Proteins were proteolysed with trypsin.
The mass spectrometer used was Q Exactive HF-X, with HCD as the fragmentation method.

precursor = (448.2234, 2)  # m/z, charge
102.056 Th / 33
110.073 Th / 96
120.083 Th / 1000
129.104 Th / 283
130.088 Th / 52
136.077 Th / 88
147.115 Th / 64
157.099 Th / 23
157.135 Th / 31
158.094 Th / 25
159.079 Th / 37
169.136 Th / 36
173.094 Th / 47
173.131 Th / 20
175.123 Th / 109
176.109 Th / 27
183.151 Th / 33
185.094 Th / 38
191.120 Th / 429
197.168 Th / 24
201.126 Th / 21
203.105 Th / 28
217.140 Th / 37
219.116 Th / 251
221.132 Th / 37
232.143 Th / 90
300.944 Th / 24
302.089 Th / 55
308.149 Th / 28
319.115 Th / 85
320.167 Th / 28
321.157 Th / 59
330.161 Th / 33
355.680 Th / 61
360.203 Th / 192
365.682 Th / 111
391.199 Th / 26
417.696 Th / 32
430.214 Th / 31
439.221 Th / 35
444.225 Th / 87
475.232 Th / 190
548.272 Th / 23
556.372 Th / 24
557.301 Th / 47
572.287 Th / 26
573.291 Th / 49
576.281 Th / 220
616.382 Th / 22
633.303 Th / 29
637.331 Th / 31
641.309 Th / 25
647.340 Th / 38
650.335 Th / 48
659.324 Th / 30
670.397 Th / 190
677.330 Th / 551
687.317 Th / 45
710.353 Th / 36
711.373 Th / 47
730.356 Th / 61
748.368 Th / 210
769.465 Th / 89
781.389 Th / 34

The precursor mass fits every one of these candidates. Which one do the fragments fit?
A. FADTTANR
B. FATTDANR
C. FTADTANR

Candidate B. How many b and y ions does each candidate match? 4 for A, 7 for B and 4 for C.

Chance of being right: 99%
Marked peaks:
120.083	imm. F
158.094	y1-NH3
173.094	internal AT
175.123	y1
185.094	internal TT-H2O
191.120	a2
203.105	internal TT
219.116	b2
320.167	b3
330.161	y6-H2O 2+
360.203	y3
365.682	y7-H2O 2+
439.221	parent-H2O 2+
475.232	y4
576.281	y5
659.324	y6-H2O
677.330	y6
730.356	y7-H2O
748.368	y7